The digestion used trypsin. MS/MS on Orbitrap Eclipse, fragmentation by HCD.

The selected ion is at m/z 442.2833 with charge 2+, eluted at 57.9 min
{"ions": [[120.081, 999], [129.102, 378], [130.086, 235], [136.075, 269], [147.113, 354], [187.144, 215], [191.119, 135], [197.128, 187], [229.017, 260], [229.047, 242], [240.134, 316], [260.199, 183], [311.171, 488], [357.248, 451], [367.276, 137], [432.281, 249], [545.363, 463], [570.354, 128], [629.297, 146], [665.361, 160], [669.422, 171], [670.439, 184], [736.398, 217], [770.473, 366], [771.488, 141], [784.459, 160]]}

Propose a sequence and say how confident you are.
* LTVNVPIK (confident, 99%)

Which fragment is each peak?
129.102: y1-H2O, 130.086: y1-NH3, 147.113: y1, 187.144: a2, 197.128: b2-H2O, 260.199: y2, 311.171: int. NVP, 357.248: y3, 570.354: y5, 669.422: y6, 770.473: y7